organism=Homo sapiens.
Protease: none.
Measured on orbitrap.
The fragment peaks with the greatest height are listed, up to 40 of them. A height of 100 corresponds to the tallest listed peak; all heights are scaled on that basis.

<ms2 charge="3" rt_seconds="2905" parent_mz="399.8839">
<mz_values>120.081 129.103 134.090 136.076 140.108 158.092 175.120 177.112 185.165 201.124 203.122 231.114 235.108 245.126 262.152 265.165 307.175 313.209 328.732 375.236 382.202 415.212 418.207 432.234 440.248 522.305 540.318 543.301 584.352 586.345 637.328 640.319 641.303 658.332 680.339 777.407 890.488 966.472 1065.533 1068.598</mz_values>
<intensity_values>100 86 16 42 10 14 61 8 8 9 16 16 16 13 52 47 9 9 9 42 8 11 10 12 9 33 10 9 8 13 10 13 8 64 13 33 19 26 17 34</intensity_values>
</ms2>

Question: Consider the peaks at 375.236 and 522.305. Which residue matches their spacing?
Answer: Peak-to-peak difference 147.069; matches phenylalanine (F), residue mass 147.068.

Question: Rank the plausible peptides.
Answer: EFRKDFISR [0.99]

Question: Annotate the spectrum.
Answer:
120.081: Imm-F
658.332: b5-H2O
175.120: y1
262.152: y2
375.236: y3
1068.598: y8
522.305: y4
158.092: y1-NH3
245.126: y2-NH3
415.212: b3-H2O
637.328: y5
543.301: b4-H2O
201.124: IS internal

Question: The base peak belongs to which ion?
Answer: m/z 120.081: Imm-F, the immonium ion of phenylalanine.

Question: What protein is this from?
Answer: Cysteine protease ATG4C (ATG4C, Q96DT6), residues 78 to 86.

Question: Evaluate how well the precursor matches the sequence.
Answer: m/z (calc) = 399.8840; error = -0.3 ppm.

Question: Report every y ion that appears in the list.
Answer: y1, y2, y3, y4, y5 and y8.